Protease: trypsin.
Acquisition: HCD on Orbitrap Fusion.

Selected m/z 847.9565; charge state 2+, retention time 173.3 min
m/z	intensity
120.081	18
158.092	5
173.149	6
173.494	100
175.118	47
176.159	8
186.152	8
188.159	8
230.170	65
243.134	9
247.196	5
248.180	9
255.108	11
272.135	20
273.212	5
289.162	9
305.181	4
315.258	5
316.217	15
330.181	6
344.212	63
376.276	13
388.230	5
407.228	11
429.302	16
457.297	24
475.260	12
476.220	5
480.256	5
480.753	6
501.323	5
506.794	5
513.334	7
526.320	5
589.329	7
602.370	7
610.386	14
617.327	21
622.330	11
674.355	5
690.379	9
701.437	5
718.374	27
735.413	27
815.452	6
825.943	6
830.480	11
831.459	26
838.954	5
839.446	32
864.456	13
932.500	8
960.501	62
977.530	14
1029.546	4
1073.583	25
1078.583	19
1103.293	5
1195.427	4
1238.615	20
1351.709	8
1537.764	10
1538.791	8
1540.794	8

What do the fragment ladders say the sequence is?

The precursor at m/z 847.9565, charge 2+, has a neutral mass of 1693.898 Da.

The y-ion series, read from the C-terminus, with a start of 19.018 (water plus a proton):
y1 175.118: +156.100 = R
y2 289.162: +114.044 = N
y3 388.230: +99.068 = V
y4 475.260: +87.030 = S
y5 622.330: +147.070 = F
y6 735.413: +113.083 = L/I
y7 864.456: +129.043 = E
y9 1078.583: +214.127 = maybe L/I + T; order not shown
y10 1238.615: +160.032 = C(+57.02)
y11 1351.709: +113.094 = L/I
Whole peptide (MH+) minus the last y ion: 343.20 = N with the terminal +229.16

With a proton (1.007) as the starting point, the b ladder from the N-terminus reads:
b1 344.212: +343.205 = N with the terminal +229.16
b2 457.297: +113.085 = L/I
b3 617.327: +160.030 = C(+57.02)
b4 718.374: +101.047 = T
b5 831.459: +113.085 = L/I
b6 960.501: +129.042 = E
b7 1073.583: +113.082 = L/I

Peptide: (tmt)-NLC(cam)TLELFSVNR | calculated mass: 1693.902 Da. The masses do not tell L from I, so that choice is not read from the ladders.

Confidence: very strong, 99%
Peak labels:
| m/z | ion |
|---|---|
| 120.081 | Imm-F |
| 158.092 | y1-NH3 |
| 175.118 | y1 |
| 230.170 | cleaved tag |
| 243.134 | internal-LE |
| 272.135 | y2-NH3 |
| 289.162 | y2 |
| 316.217 | a1 |
| 344.212 | b1 |
| 388.230 | y3 |
| 429.302 | a2 |
| 457.297 | b2 |
| 475.260 | y4 |
| 589.329 | a3 |
| 617.327 | b3 |
| 622.330 | y5 |
| 690.379 | a4 |
| 718.374 | b4 |
| 735.413 | y6 |
| 831.459 | b5 |
| 838.954 | parent-H2O++ |
| 839.446 | parent-NH3++ |
| 864.456 | y7 |
| 932.500 | a6 |
| 960.501 | b6 |
| 1073.583 | b7 |
| 1078.583 | y9 |
| 1238.615 | y10 |
| 1351.709 | y11 |